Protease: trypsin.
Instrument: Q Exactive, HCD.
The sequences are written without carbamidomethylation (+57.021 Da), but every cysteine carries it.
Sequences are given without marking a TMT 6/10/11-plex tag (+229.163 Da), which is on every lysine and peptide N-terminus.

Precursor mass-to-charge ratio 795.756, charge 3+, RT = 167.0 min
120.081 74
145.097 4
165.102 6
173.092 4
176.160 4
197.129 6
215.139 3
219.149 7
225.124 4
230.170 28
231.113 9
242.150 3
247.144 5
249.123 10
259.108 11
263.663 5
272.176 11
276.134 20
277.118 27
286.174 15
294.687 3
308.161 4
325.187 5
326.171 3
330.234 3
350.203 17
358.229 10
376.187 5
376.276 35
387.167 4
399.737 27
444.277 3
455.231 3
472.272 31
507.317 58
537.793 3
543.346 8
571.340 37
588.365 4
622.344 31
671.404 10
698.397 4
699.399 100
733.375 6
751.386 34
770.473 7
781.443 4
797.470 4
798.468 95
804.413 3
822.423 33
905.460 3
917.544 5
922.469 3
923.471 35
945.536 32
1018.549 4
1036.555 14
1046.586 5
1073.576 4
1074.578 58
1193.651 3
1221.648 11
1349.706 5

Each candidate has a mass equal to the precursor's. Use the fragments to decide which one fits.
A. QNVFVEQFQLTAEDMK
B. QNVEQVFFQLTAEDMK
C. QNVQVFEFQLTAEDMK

C, which is QNVQVFEFQLTAEDMK. b and y ions matched in the spectrum: 13 for A, 13 for B and 16 for C.

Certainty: very high
Identified fragments:
376.276,y1
507.317,y2
622.344,y3
751.386,y4
822.423,y5
923.471,y6
1036.555,y7
358.229,b1
472.272,b2
571.340,b3
699.399,b4
798.468,b5
945.536,b6
1074.578,b7
1221.648,b8
1349.706,b9
733.375,y4-H2O
804.413,y5-H2O
905.460,y6-H2O
1018.549,y7-H2O
781.443,b5-NH3
330.234,a1
444.277,a2
543.346,a3
671.404,a4
770.473,a5
917.544,a6
1046.586,a7
1193.651,a8
145.097,internal TA-CO
173.092,internal TA
197.129,internal LT-H2O
215.139,internal LT
219.149,internal VF-CO
242.150,internal QL
247.144,internal VF
249.123,internal FE-CO
259.108,internal FE-H2O
276.134,internal FQ
277.118,internal FE
286.174,internal LTA
376.187,internal VFE
120.081,F immonium
230.170,intact tag